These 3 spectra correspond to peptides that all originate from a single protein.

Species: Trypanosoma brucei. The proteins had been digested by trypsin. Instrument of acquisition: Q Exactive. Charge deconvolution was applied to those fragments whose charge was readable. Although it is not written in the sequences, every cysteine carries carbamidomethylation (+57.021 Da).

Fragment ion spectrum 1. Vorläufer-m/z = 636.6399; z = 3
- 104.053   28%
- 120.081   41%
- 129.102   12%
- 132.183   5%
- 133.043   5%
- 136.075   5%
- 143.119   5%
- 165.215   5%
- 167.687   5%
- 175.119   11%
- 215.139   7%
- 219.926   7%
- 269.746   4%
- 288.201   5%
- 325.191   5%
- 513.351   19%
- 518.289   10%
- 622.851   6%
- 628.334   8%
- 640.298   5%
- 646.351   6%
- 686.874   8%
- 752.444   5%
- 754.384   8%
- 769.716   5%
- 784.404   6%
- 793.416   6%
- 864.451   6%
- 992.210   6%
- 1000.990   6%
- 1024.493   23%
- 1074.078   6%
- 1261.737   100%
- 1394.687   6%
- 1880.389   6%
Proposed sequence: NPNISNLMCAFQTEIR
Estimated confidence: confident, 99%
Identified fragments:
ion	m/z
imm. M	104.053
imm. F	120.081
imm. C(cam)	133.043
y1	175.119
y2	288.201
y4	518.289
y5-H2O	628.334
b6	640.298
y5	646.351
y6	793.416
y7	864.451
y8	1024.493

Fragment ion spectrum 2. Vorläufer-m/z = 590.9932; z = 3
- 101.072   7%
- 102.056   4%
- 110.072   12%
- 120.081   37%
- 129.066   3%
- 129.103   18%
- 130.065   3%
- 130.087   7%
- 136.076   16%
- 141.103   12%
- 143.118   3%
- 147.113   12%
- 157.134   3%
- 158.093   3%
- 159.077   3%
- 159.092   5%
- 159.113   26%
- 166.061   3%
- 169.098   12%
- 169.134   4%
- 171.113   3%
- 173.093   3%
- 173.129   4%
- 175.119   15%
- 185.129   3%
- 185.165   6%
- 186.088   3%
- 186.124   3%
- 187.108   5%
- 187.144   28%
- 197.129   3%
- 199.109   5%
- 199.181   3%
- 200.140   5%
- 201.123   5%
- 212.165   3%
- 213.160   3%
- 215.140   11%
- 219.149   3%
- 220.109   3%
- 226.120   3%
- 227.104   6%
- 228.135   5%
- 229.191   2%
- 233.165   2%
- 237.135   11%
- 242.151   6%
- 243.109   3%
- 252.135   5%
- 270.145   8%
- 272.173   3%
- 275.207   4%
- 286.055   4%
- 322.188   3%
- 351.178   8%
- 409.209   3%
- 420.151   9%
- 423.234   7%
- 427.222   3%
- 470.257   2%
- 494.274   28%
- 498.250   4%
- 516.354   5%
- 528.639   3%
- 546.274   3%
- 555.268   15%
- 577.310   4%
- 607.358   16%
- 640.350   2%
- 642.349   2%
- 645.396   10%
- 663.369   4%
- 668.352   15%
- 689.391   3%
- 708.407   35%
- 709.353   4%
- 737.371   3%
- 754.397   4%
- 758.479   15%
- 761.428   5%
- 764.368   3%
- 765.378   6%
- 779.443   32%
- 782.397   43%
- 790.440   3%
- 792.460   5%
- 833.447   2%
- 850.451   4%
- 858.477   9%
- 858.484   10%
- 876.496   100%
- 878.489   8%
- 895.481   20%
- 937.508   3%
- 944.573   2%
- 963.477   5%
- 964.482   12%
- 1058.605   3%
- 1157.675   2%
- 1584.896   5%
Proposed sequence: VHNFGLNLPATIATFR
Estimated confidence: confident, 99%
Identified fragments:
ion	m/z
imm. H	110.072
imm. F	120.081
int. PA-CO	141.103
int. GL-CO	143.118
int. IA-CO	157.134
y1-NH3	158.093
int. PA	169.098
int. GL	171.113
int. AT	173.093
y1	175.119
int. IA	185.129
int. TI-CO	187.144
int. TI-H2O	197.129
int. LN-CO	200.140
int. TI	215.140
int. LN	228.135
b2	237.135
int. PAT-H2O	252.135
int. PAT	270.145
y2	322.188
b3	351.178
y3	423.234
y4	494.274
b4	498.250
b5	555.268
y5	607.358
b6	668.352
y6	708.407
a7	754.397
y7-H2O	761.428
y7	779.443
b7	782.397
y8-H2O	858.484
y8	876.496
b8	895.481

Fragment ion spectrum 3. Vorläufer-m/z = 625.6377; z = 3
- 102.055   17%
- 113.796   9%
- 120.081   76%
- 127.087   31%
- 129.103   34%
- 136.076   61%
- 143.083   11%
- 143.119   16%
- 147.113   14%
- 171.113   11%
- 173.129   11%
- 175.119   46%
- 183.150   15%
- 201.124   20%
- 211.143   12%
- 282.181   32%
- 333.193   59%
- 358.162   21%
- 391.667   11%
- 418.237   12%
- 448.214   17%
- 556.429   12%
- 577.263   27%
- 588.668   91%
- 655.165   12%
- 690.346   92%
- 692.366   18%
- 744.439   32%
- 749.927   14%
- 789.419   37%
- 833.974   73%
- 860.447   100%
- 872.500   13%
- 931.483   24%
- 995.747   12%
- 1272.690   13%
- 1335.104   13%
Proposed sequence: AMGLNNDEVAAVLEDWK
Estimated confidence: confident, 99%
Identified fragments:
ion	m/z
imm. E	102.055
y1-H2O	129.103
y1	147.113
y2	333.193
int. LED	358.162
y3	448.214
y4	577.263
y5	690.346
y6	789.419
y7	860.447
y8	931.483

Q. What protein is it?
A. 6-phosphogluconate dehydrogenase, decarboxylating (GND, P31072).

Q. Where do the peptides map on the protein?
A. AMGLNNDEVAAVLEDWK (209-225), VHNFGLNLPATIATFR (355-370), NPNISNLMCAFQTEIR (390-405).

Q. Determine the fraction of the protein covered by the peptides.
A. 49 of the 479 residues, or 10%.